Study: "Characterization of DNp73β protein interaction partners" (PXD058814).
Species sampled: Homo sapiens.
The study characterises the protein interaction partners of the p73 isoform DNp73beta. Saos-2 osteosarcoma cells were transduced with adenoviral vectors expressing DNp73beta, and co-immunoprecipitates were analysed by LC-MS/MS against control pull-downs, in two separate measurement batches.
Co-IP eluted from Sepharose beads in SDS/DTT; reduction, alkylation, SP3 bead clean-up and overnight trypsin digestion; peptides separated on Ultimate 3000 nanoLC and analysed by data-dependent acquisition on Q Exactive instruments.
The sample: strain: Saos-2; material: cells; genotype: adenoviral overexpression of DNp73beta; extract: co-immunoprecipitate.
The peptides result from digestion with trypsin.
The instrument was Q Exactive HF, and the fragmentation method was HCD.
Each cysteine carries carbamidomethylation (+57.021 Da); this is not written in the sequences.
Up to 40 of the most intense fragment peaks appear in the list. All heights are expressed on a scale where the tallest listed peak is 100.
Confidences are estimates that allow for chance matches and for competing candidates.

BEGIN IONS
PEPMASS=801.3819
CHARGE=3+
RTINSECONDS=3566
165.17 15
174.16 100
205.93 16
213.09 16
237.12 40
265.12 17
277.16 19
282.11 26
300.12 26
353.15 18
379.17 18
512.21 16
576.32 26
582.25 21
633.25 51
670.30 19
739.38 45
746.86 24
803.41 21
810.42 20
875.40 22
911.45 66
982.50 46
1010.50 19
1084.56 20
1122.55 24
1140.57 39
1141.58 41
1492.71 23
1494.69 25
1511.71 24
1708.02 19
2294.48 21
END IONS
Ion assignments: {"internal PD": 213.09, "a2": 237.12, "b2": 265.12, "internal YL": 277.16, "internal PDS-H2O": 282.11, "internal PDS": 300.12, "b3": 379.17, "y5": 576.32, "y6": 739.38, "y15-H2O(2+)": 746.86, "y7": 810.42, "b8-NH3": 875.40, "y8": 911.45, "y9": 982.50, "y11-H2O": 1122.55, "y11": 1140.57, "y11 M+1": 1141.58, "y15-H2O": 1492.71}
Peptide call: TYNTNAQVPDSAGTATAYLCGVK, probability 90%
PTMs: only the fixed ones | Chemical formula: C102H160N28O37S | Monoisotopic mass: 2401.1220 Da | Precursor error: +0.8 ppm | Explained intensity: 57% | Neutral mass: 2401.124 Da | Order taken from the database: T1-Y2, T4-A12, G13-T14, L19-K23